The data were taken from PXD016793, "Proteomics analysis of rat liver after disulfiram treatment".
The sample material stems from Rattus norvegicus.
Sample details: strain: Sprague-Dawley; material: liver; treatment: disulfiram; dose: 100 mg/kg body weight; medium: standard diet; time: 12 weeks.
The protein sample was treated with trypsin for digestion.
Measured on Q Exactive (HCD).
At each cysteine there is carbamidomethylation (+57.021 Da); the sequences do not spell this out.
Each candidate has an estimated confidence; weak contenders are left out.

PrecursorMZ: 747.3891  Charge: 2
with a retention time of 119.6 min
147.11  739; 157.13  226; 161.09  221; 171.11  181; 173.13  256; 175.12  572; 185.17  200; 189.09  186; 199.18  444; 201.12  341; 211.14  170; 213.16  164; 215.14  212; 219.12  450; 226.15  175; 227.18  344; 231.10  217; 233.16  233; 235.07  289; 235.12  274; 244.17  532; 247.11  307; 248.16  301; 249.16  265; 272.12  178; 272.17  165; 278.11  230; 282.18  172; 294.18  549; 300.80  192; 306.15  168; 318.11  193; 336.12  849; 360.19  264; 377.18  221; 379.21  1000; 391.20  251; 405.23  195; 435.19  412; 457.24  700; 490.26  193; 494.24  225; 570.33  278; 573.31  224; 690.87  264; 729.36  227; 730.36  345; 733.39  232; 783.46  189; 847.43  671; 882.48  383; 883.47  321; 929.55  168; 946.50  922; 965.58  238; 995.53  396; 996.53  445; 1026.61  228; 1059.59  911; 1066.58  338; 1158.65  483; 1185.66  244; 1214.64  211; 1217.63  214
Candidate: TSM(ox)VLVNYIYFK
ID confidence: secure, 99%
Mods: oxidation on M3; Calculated mass: 1492.7636 Da; Matched intensity: 40%; Backbone bonds with an ion: 10 of 11; Stretches of unproven order: T1-S2
Peak identities: 946.50 is y7 | 1059.59 is y8 | 336.12 is b3 | 147.11 is y1 | 457.24 is y3 | 847.43 is y6 | 294.18 is y2 | 1158.65 is y9 | 435.19 is b4 | 570.33 is y4 | 360.19 is M(ox)VL internal | 391.20 is NYI internal | 733.39 is y5 | 161.09 is a2 | 377.18 is VNY internal | 318.11 is b3-H2O | 490.26 is LVNY internal | 189.09 is b2 | 272.12 is b3-CH4SO